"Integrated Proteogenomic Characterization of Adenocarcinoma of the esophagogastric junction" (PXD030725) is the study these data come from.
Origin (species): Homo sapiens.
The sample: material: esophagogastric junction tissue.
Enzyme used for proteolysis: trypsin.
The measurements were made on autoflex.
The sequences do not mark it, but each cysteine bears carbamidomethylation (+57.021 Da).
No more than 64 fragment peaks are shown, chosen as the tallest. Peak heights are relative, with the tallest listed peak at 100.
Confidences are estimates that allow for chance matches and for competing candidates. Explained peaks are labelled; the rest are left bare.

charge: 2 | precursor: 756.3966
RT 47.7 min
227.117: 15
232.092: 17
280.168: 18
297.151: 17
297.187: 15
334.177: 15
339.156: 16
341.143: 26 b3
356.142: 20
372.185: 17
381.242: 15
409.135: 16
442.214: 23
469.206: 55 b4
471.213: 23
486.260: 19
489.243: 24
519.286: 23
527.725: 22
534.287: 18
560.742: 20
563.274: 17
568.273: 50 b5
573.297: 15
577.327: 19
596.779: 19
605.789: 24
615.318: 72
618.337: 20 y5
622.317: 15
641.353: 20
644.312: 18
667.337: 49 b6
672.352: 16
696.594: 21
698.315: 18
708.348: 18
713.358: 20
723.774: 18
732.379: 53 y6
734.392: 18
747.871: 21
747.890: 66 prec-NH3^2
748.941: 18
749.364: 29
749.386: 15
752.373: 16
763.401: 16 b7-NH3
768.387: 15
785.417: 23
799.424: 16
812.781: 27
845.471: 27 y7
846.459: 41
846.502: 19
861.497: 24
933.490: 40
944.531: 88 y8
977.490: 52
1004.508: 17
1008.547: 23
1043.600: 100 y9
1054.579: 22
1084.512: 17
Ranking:
- PDQQVVINCAIVR, 99%
Elemental formula: C64H110N20O20S; Cleavages seen: 6 of 12; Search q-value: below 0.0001; Protein: Vasodilator-stimulated phosphoprotein (VASP, P50552); Position in protein: 56-68; Specificity: one end was not made by the enzyme